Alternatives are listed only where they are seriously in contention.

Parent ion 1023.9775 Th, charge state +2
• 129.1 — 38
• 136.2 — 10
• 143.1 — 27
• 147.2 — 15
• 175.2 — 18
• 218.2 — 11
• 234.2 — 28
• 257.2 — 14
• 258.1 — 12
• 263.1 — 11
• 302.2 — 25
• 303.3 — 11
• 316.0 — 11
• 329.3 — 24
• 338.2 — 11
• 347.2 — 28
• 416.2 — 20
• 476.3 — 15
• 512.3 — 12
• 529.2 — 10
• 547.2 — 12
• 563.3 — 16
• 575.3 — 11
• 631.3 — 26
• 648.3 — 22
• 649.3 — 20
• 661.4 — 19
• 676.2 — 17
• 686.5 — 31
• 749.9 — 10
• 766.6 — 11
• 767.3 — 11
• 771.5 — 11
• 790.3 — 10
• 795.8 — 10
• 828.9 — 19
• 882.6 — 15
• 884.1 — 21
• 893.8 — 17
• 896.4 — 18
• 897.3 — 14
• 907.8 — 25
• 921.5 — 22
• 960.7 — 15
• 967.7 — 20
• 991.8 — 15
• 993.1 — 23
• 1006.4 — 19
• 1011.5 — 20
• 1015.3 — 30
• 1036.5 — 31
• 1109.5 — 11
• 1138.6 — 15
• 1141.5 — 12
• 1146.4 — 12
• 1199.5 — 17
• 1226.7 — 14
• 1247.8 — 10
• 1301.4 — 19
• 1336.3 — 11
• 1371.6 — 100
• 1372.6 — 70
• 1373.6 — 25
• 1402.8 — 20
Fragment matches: 147.2 is y(1) +K | 234.2 is y(2) +S | 347.2 is y(3) +L | 476.3 is y(4) +E | 661.4 is y(6) +GK | 790.3 is y(7) +E | 921.5 is y(8) +M | 1036.5 is y(9) +D | 1371.6 is y(12) +PTH | 686.5 is y(12)²⁺ | 771.5 is y(14)²⁺ +GL | 263.1 is b(2) +FD | 563.3 is b(5) +ENG | 676.2 is b(6) +L | 1011.5 is b(9) +PTH | 129.1 is y(1)-H2O | 1109.5 is b(10)-NH3 | 648.3 is a(6) | 1015.3 is precursor-H2O²⁺ | 1372.6 is y(12) iso1
Call: FDENGLPTHDMEGKELSK (prob. 0.99)
Mods: none
Elemental formula: C87H135N23O32S
Theoretical neutral mass: 2045.9364 Da
Mass error: +2.0 ppm
Explained intensity: 44%
Cleavages seen: 12 of 17
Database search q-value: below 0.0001
Taxon: Homo sapiens

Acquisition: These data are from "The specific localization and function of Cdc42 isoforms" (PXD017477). The biological material was derived from Homo sapiens. Proteolysis: trypsin. Fragment spectra were generated by HCD and measured on Orbitrap Fusion. Fragment m/z values are accurate only to about 0.5.